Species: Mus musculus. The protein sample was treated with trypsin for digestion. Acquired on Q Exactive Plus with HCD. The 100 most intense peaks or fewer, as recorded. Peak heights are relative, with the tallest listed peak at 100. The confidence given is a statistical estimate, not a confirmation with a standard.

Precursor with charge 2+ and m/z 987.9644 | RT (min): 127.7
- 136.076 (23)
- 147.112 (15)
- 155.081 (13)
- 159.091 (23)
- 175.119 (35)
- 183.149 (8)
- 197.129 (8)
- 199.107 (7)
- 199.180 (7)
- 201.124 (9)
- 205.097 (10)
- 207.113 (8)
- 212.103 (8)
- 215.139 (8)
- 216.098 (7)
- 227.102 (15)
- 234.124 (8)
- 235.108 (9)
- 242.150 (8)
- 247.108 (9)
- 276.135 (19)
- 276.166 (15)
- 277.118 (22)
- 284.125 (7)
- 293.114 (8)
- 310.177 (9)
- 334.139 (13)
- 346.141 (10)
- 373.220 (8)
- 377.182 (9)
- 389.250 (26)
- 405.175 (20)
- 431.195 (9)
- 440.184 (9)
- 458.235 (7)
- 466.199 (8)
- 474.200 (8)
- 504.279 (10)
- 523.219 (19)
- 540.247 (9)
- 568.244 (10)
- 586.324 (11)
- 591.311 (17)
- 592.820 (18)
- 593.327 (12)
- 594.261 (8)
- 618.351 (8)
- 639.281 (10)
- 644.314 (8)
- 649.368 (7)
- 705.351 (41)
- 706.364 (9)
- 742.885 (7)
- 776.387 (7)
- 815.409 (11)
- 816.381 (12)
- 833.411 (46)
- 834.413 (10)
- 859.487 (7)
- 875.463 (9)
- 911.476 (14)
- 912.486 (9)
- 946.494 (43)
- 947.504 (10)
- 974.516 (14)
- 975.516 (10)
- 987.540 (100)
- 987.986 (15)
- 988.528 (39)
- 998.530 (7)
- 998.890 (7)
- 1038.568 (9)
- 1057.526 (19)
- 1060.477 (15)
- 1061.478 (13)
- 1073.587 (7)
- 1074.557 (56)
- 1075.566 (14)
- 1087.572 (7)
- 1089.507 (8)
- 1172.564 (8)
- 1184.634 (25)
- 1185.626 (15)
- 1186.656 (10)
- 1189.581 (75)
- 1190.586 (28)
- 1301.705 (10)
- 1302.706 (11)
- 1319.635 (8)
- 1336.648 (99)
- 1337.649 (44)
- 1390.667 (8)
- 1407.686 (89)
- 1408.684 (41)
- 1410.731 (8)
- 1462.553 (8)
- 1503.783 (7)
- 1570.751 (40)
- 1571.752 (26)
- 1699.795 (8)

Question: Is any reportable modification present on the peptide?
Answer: Yes. Modification entry: deamidation on N14.

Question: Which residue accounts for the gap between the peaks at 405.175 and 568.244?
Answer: Difference 163.069, in line with tyrosine (Y) (residue mass 163.063).

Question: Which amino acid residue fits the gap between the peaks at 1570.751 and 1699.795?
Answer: The distance between the peaks is 129.044, which fits the residue mass of glutamate (E), 129.043.

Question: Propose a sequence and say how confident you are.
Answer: AGFEYAFDQLQNSN[Deamidated]ITR, 0.99

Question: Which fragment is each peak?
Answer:
y1	175.119
y2	276.166
y3	389.250
y4	504.279
y5	591.311
y6	705.351
y7	833.411
y8	946.494
y9	1074.557
y10	1189.581
y11	1336.648
y12	1407.686
y13	1570.751
y14	1699.795
b3	276.135
b4	405.175
b5	568.244
b6	639.281
y7-H2O	815.409
y7-NH3	816.381
y9-NH3	1057.526
y10-NH3	1172.564
y11-NH3	1319.635
y12-NH3	1390.667
a4	377.182
a5	540.247
internal-IT-H2O	197.129
internal-GF	205.097
internal-YA-CO	207.113
internal-IT	215.139
internal-YA	235.108
internal-QL	242.150
internal-FE	277.118
internal-EY	293.114
internal-GFE	334.139
internal-FEY	440.184
Y immonium	136.076
y7 isotope	834.413
y8 isotope	947.504
y9 isotope	1075.566
y10 isotope	1190.586
y11 isotope	1337.649
y12 isotope	1408.684
y13 isotope	1571.752